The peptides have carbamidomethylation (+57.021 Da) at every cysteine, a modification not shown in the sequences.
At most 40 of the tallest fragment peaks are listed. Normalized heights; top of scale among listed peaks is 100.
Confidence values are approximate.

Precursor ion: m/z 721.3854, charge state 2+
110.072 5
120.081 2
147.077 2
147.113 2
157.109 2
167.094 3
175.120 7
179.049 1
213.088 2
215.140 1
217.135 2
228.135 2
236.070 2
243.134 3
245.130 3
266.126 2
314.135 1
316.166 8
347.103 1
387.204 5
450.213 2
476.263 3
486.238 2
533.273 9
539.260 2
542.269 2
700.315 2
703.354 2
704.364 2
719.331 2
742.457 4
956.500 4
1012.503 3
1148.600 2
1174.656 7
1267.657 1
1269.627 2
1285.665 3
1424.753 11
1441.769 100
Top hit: RHGFSDAQIAAIR
Confidence: confident
Mods: none; Elemental formula: C62H100N22O18; Monoisotopic mass: 1440.7586 Da; Precursor error: -1.6 ppm; Matched intensity: 61%; Bonds covered: 7 of 12; From protein: Carbamoyl phosphate synthase large chain (carB, A0ABY3ZFN0); Location: 494-506; Taxon: Streptomyces rimosus; Observed mass: 1440.756 Da; Order taken from the database: G3-D6, A7-Q8, A11-I12
What each peak is: imm. H 110.07, imm. F 120.08, y1-H2O 157.11, y1 175.12, b8^2 450.21, b10^2 542.27, b6 700.32, y7 742.46, b9 1012.50, y11 1148.60, b12 1267.66, y12 1285.67, precursor 1441.77

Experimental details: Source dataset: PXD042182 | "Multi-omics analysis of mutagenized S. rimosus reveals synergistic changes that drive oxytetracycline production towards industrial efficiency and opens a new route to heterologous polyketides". The sample analysed here came from Streptomyces rimosus subsp. rimosus. Sample conditions: material: cells. The proteins had been digested by trypsin. What were the spectra measured on? Q Exactive HF. Note that fragments of known charge are reported as if singly charged.